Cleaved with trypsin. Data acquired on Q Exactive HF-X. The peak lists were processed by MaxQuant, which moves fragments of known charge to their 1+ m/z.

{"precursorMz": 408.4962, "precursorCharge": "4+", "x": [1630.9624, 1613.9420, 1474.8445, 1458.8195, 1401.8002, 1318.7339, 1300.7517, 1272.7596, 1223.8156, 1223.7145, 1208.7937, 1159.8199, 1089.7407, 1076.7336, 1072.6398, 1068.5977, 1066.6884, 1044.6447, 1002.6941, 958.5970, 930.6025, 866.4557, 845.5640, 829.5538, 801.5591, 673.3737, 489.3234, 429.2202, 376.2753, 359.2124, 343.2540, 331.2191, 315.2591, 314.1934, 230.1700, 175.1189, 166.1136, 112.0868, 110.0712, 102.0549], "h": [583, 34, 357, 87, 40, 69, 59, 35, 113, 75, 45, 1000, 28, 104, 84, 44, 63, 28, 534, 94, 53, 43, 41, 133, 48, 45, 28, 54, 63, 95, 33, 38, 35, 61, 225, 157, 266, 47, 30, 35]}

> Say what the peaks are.
imm. E	102.05
imm. R-NH3	112.09
y2(2+)	166.11
y1	175.12
whole tag	230.17
y2-NH3	314.19
y2	331.22
b1	359.21
y3-NH3	429.22
y5	673.37
a3	801.56
b3	829.55
a4	930.60
b4	958.60
a5	1044.64
b5	1072.64
y8	1272.76
b7	1300.75
precursor	1630.96

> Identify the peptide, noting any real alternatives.
[TMT6plex]-ELK[TMT6plex]ENLDRR, very strong, 99%

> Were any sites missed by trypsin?
2, C-terminal to K3 and R8.

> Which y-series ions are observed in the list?
y1, y2, y5 and y8.

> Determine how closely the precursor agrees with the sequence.
Compared with the calculated m/z (408.4965), the error amounts to -0.7 ppm.